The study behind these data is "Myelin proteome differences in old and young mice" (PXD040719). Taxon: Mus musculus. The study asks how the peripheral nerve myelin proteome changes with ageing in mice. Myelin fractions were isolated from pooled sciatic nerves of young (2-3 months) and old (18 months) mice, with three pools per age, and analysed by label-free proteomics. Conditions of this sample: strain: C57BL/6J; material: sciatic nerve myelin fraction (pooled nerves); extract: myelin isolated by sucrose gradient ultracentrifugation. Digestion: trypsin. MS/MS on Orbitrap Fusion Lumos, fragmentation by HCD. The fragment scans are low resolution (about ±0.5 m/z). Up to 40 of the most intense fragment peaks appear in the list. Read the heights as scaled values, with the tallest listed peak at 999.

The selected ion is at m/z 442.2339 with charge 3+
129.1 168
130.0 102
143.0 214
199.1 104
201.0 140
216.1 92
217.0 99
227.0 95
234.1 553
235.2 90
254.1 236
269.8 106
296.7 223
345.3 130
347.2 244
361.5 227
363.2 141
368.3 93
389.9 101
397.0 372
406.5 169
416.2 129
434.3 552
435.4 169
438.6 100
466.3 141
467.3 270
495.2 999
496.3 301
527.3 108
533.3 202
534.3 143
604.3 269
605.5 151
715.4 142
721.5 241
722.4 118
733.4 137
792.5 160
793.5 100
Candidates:
1. PRPSGPEAVAESK - 0.99
Modified residues: none; Elemental formula: C56H93N17O20; Calculated monoisotopic mass: 1323.6783 Da; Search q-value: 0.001; From protein: Periaxin (Prx, O55103); Location: 403-415; Observed mass: 1323.680 Da; Peptide ends: one end was not made by the enzyme; Stretches of unproven order: P1-R2, P3-G5, S12-K13
Assigned peaks:
495.2	b5
234.1	y2
434.3	y4
397.0	b8(2+)
496.3	b5 iso1
604.3	y6
721.5	b7
254.1	b2
361.5	b7(2+)
296.7	b6(2+)
533.3	y5
435.4	y4 iso1
129.1	y1-H2O
792.5	b8
363.2	y3
733.4	y7
416.2	y4-H2O or y8(2+)
722.4	b7 iso1
793.5	b8 iso1